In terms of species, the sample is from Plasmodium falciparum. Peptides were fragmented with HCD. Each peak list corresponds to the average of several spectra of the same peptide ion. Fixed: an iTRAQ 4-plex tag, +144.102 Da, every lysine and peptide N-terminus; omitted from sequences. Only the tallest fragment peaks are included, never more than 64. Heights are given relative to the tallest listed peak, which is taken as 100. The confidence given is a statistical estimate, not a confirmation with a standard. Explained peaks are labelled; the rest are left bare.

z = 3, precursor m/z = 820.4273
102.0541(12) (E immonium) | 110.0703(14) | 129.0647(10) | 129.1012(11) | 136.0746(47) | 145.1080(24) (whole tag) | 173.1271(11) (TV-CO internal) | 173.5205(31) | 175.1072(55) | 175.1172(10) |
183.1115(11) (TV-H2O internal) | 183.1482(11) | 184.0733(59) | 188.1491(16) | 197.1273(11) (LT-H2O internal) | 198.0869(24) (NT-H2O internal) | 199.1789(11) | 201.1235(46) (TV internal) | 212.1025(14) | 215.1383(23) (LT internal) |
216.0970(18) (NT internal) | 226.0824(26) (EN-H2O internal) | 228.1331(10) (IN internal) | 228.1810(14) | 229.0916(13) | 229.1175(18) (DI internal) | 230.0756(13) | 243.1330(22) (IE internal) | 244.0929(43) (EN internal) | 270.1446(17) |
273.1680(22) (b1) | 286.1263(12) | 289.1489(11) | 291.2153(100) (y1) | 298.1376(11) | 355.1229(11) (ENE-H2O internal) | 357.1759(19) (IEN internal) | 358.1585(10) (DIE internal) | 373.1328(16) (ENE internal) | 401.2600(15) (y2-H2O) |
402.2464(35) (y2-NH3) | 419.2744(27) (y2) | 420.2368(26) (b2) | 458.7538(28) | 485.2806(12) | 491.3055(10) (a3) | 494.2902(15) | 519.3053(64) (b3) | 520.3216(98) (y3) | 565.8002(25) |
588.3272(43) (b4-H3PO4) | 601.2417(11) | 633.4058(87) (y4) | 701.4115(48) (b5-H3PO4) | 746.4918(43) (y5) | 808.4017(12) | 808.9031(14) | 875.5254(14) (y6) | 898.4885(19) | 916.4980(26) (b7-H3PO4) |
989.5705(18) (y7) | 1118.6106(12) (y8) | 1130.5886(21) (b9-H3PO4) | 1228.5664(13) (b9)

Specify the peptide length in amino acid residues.
18 residues in total.

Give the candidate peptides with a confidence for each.
#1 QFVS[+79.9663]INTVDIENEILTQK (confidence 0.98)

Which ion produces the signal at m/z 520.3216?
Peak m/z 520.3216 -> y3: the last 3 residues (TQK), charge 1+.

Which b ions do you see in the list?
b1, b2, b3 and b9.